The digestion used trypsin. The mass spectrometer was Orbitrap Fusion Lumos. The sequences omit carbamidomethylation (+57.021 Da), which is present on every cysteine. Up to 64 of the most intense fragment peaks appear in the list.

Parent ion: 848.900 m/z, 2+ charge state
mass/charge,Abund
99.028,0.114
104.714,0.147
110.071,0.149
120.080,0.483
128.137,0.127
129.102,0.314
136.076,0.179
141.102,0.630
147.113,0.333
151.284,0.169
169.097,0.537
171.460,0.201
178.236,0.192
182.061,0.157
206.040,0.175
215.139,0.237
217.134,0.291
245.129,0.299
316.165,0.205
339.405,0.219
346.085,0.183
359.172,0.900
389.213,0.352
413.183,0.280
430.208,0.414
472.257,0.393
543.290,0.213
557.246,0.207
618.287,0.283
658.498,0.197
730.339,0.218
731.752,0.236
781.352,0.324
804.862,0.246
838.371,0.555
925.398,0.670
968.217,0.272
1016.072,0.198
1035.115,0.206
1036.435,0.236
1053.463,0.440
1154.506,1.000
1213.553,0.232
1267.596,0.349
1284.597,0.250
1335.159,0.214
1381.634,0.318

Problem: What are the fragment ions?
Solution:
147.113  y1
389.213  y4
618.287  y6
781.352  y7
838.371  y8
925.398  y9
1053.463  y10
1154.506  y11
1267.596  y12
1381.634  y13
169.097  b2
316.165  b3
430.208  b4
543.290  b5
129.102  y1-H2O
1036.435  y10-NH3
804.862  y15-NH3(2+)
413.183  b4-NH3
141.102  a2
215.139  internal-LT
217.134  internal-PF-CO
245.129  internal-PF
359.172  internal-PFN
472.257  internal-PFNL
120.080  immonium F
136.076  immonium Y

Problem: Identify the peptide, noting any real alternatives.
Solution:
1. APFNLTQSGYNDNGAK - 99%

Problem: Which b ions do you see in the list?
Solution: b2, b3, b4 and b5.